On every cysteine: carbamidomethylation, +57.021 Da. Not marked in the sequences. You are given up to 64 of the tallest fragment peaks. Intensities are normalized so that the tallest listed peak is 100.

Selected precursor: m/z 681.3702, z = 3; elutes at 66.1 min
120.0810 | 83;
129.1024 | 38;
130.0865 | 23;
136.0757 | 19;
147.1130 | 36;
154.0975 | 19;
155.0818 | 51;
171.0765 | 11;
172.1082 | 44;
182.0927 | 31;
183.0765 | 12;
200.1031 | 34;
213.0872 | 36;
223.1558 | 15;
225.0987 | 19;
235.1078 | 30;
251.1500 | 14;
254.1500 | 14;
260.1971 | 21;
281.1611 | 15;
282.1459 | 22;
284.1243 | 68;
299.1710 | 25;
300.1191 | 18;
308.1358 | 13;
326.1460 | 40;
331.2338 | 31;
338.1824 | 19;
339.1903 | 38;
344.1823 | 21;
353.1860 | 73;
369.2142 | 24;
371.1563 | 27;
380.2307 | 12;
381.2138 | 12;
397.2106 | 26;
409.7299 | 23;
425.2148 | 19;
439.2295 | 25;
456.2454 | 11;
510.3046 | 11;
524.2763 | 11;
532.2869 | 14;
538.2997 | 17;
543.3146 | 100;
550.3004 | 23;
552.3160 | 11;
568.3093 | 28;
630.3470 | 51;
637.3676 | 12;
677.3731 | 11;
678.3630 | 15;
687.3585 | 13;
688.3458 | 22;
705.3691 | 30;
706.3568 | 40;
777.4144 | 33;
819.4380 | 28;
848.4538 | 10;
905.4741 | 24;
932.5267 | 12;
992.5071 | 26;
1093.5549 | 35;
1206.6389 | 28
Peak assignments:
mz,ion
147.1130,y1
260.1971,y2
331.2338,y3
543.3146,y5
630.3470,y6
777.4144,y7
848.4538,y8
905.4741,y9
992.5071,y10
1093.5549,y11
1206.6389,y12
200.1031,b2
299.1710,b3
129.1024,y1-H2O
130.0865,y1-NH3
182.0927,b2-H2O
183.0765,b2-NH3
281.1611,b3-H2O
282.1459,b3-NH3
380.2307,b4-H2O
381.2138,b4-NH3
568.3093,b6-H2O
705.3691,b7-H2O
706.3568,b7-NH3
353.1860,b7-H2O++
819.4380,b8-NH3
409.7299,b8-H2O++
932.5267,b9-NH3
172.1082,a2
213.0872,int PD
223.1558,int HI-CO
225.0987,int SH
235.1078,int FS
251.1500,int HI
284.1243,int PDA
300.1191,int SPD
308.1358,int TSH-H2O
326.1460,int TSH
338.1824,int SHI
371.1563,int SPDA
397.2106,int PDAI
425.2148,int VTSH
439.2295,int TSHI
120.0810,imm F
Interpretation: QAVVTSHIITSGAFSPDAIK
Assignment confidence: 99%
Other possibilities: -
PTMs: none
Formula: C91H148N24O29
Monoisotopic mass: 2041.0844 Da
Residues the ladder does not order: Q1-A2, V4-I8, P16-D17

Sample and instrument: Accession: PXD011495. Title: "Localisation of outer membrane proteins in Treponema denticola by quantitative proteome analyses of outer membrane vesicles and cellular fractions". Source organism: Treponema denticola ATCC 35405. Experimental condition: strain: ATCC 35405. Peptides were produced with trypsin as the protease. The measurements used Q Exactive as the mass spectrometer and HCD for fragmentation.